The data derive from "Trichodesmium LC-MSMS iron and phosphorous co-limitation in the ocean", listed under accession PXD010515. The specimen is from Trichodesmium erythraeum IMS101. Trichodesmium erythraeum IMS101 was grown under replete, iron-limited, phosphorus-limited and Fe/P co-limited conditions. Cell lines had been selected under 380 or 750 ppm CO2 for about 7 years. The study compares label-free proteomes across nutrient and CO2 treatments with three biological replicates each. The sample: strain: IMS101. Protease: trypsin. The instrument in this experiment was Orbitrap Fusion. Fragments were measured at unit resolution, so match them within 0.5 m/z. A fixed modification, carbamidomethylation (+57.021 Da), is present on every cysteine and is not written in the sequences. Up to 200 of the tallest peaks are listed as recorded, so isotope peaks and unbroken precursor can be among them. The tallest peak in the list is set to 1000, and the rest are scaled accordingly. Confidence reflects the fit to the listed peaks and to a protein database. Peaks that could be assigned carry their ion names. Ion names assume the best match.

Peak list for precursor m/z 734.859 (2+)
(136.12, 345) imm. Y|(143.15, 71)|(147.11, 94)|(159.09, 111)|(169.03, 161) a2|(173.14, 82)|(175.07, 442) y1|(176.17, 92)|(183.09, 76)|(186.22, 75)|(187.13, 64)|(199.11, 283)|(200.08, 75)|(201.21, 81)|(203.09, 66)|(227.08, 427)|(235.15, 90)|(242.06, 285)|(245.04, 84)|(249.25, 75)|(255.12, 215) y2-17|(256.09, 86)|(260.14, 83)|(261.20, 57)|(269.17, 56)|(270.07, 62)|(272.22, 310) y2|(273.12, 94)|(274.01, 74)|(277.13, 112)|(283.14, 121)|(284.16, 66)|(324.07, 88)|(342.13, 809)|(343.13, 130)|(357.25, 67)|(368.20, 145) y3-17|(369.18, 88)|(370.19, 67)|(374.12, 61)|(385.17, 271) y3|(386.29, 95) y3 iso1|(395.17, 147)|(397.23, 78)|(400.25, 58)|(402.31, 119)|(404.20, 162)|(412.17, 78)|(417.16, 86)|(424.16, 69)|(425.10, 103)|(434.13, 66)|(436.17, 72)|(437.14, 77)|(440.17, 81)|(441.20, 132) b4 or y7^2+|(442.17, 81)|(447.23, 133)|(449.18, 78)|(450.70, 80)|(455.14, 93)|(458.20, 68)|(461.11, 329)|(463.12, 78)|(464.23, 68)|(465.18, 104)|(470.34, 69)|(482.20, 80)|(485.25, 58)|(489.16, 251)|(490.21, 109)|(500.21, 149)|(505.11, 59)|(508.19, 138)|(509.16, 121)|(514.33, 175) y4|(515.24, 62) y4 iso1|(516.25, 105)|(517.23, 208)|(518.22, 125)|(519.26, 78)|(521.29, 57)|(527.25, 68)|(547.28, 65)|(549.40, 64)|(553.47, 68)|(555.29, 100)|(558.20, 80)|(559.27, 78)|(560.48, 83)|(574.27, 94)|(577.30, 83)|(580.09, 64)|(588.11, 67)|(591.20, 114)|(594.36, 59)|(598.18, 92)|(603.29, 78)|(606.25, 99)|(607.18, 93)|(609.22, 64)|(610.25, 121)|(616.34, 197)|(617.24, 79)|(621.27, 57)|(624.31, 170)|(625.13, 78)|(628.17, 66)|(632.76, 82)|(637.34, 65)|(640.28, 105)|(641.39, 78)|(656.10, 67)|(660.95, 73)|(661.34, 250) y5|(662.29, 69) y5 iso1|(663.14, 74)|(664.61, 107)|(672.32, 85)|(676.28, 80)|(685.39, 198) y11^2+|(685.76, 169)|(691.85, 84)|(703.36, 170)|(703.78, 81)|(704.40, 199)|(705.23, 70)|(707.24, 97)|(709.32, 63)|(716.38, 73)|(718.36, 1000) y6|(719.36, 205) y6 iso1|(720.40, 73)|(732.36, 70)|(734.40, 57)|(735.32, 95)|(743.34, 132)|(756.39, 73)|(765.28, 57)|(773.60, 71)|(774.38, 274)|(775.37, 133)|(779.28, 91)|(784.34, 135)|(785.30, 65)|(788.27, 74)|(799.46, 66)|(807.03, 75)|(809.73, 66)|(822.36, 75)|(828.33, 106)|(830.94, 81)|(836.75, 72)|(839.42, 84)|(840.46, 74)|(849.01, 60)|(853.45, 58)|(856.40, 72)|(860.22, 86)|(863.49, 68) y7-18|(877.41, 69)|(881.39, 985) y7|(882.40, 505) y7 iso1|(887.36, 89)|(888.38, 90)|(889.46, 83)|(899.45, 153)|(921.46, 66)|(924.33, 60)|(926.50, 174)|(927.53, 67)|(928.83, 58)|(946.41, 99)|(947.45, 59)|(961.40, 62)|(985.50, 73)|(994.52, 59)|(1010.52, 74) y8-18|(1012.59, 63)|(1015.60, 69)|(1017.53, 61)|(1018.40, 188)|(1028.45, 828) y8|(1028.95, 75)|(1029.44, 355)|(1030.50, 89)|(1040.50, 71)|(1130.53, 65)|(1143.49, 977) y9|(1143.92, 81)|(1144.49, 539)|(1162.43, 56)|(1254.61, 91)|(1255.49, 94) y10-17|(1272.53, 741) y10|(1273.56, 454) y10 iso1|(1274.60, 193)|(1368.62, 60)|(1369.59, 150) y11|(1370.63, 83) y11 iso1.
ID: VPEDFYGFELPR
Confidence: 99%
Molecular formula: C70H97N15O20
From protein: Peptidase S1 and S6, chymotrypsin/Hap (Tery_5059, Q10UW0)
Residues whose order the peaks leave open: none